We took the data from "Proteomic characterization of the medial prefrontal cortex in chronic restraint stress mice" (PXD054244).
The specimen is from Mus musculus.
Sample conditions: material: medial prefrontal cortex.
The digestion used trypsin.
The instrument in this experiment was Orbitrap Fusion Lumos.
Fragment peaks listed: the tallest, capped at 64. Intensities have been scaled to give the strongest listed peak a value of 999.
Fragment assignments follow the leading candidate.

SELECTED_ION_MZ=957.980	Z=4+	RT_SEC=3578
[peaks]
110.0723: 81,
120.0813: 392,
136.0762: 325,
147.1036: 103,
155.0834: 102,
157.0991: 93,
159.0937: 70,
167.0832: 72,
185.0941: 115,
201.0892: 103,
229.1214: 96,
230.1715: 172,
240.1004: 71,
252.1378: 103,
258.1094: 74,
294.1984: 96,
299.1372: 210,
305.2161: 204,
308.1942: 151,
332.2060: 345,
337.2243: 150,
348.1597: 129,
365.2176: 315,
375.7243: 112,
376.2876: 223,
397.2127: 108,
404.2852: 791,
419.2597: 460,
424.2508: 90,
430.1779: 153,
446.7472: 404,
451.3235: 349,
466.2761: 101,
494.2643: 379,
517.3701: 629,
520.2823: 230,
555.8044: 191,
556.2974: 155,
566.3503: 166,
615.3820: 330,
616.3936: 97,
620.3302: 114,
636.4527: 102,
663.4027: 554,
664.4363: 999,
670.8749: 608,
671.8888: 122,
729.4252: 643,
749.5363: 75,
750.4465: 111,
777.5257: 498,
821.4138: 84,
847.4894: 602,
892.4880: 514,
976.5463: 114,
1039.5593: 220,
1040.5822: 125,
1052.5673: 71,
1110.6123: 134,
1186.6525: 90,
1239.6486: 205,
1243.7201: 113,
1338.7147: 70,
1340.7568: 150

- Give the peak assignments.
  120.0813 imm F, 136.0762 imm Y, 155.0834 int PG, 157.0991 int PS-CO, 167.0832 int PS-H2O, 185.0941 int PS, 201.0892 int AE, 229.1214 int EV, 240.1004 int EQ-H2O, 252.1378 int PPG, 258.1094 int EQ, 299.1372 int PSN, 305.2161 intact tag, 332.2060 y3(2+), 348.1597 int FAE, 375.7243 y4(2+), 397.2127 int PGIE, 419.2597 b1, 424.2508 y5(2+), 430.1779 int PSNM, 451.3235 y1, 494.2643 int PPGIE, 566.3503 y2, 615.3820 b3, 663.4027 y3, 670.8749 y10(2+), 729.4252 b4, 750.4465 y4, 847.4894 y5, 892.4880 b5, 976.5463 y6, 1039.5593 b6, 1110.6123 b7, 1239.6486 b8, 1338.7147 b9, 1340.7568 y10

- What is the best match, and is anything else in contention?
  {"[+304.2071]-NPVNYFAEVEQMAFDPSNMPPGIEPSPDK[+304.2071]": "99%"}

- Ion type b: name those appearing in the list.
  b1, b3, b4, b5, b6, b7, b8 and b9.

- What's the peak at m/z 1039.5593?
  m/z 1039.5593, ion b6, the first 6 residues (NPVNYF), charge 1+.

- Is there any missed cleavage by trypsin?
  It has none.